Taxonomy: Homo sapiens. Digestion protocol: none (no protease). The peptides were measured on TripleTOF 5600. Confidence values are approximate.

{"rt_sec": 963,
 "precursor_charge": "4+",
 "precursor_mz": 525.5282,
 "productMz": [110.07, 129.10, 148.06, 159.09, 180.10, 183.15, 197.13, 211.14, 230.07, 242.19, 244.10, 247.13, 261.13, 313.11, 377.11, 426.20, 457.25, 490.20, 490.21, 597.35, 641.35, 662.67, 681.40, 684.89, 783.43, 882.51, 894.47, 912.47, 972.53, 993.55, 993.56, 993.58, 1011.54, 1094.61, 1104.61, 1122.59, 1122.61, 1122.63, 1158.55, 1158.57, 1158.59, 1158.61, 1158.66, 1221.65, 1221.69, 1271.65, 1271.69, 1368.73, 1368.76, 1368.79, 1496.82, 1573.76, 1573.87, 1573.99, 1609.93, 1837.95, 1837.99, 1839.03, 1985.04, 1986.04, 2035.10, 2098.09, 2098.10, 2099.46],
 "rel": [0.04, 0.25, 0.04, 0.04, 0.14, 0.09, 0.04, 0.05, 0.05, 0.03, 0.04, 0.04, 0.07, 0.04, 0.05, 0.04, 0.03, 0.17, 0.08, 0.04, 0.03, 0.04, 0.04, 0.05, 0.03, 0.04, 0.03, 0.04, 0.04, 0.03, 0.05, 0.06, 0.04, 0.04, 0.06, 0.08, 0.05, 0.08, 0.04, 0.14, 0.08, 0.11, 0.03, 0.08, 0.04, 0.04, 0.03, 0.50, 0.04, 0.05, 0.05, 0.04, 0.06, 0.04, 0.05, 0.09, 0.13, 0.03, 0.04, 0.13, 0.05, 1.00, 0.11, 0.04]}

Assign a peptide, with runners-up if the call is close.
LM[Oxidation]NDIKPIWQRPSKEVE
Certainty: 0.99
Competing matches: n/a

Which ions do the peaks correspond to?
y11 1368.73 | b4 490.20 | y16 1986.04 | y9 1158.59 | b2 261.13 | y13 1609.93 | y11^2 684.89 | y12 1496.82 | M[Oxidation]ND internal 377.11 | Imm-W 159.09 | y1 148.06 | b4-64 426.20 | y8 972.53 | y2 247.13 | b2-64 197.13 | y16^3 662.67 | y15 1839.03 | y10 1271.69

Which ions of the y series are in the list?
y1, y2, y8, y9, y10, y11, y12, y13, y15 and y16.

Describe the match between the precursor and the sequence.
Referenced to the computed m/z of 525.5293, the error is -2.1 ppm.

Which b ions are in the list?
b2 and b4.